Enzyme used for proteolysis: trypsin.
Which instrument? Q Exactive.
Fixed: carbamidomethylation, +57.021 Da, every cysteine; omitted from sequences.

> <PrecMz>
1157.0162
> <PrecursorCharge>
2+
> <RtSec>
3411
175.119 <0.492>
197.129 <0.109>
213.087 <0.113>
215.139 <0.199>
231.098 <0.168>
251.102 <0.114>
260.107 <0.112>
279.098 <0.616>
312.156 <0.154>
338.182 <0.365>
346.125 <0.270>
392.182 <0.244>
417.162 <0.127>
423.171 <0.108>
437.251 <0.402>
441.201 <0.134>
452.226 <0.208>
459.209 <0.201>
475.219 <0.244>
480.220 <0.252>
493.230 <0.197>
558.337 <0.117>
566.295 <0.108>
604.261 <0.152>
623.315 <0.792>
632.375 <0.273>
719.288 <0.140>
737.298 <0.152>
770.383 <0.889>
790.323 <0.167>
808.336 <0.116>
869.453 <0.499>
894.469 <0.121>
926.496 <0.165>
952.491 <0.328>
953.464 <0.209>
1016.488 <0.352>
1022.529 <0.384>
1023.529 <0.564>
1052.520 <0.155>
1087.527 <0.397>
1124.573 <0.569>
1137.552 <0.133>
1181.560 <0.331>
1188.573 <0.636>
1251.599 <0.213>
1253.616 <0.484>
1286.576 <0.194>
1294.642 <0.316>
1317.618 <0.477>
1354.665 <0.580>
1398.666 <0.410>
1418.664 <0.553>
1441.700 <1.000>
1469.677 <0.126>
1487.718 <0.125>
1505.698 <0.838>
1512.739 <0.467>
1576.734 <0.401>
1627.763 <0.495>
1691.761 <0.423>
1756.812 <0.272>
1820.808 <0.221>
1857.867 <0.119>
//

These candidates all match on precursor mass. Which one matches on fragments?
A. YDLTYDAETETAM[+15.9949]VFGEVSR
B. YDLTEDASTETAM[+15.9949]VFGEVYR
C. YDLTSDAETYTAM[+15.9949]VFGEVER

Option B, YDLTEDASTETAM[+15.9949]VFGEVYR. Compare the matched b and y ions: 5 for A, 21 for B and 7 for C.

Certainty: secure, 99%
Explained peaks:
175.12 y1
338.18 y2
437.25 y3
566.30 y4
623.32 y5
770.38 y6
869.45 y7
1016.49 y8
1087.53 y9
1188.57 y10
1317.62 y11
1418.66 y12
1505.70 y13
1576.73 y14
1691.76 y15
1820.81 y16
279.10 b2
392.18 b3
493.23 b4
737.30 b6
808.34 b7
952.49 y8-CH4SO
1023.53 y9-CH4SO
1124.57 y10-CH4SO
1253.62 y11-CH4SO
1354.67 y12-CH4SO
1441.70 y13-CH4SO
1512.74 y14-CH4SO
1627.76 y15-CH4SO
1756.81 y16-CH4SO
475.22 b4-H2O
604.26 b5-H2O
719.29 b6-H2O
790.32 b7-H2O
251.10 a2
197.13 internal-LT-H2O
213.09 internal-TE-H2O
215.14 internal-LT
231.10 internal-TE
346.13 internal-TED
417.16 internal-TEDA
459.21 internal-DLTE